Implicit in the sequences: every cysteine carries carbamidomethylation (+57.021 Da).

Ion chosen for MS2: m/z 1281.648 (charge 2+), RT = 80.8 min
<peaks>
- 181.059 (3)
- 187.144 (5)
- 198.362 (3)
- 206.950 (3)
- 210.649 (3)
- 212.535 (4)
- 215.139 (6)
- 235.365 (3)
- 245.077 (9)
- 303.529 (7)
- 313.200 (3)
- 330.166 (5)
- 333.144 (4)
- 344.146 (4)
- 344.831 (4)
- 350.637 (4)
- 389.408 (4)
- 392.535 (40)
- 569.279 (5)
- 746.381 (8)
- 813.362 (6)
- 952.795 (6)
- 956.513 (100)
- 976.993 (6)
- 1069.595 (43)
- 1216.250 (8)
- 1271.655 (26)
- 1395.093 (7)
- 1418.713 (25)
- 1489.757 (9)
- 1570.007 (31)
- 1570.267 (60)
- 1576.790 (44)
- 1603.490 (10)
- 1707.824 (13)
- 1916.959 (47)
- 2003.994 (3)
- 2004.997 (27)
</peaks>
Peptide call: TLDEVSPLMSAFSDIPINTNIER, probability 0.99
Modifications: none
Molecular formula: C111H180N28O39S
Monoisotopic mass: 2561.2683 Da
Backbone bonds with an ion: 11 of 22
From protein: FERM domain-containing protein (A0A5K4F9X8)
Position in protein: 515-537
Fragment ions: 187.144: a2 | 215.139: b2 | 245.077: DE internal | 330.166: b3 | 344.146: DEV internal | 746.381: y6 | 956.513: y8 | 1069.595: y9 | 1271.655: y11 | 1418.713: y12 | 1489.757: y13 | 1576.790: y14 | 1707.824: y15 | 2004.997: y18

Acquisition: Biological source: Schistosoma mansoni. Experimental condition: material: esophageal fragment; time: adult, 45 days after mouse infection. Enzyme used for proteolysis: trypsin.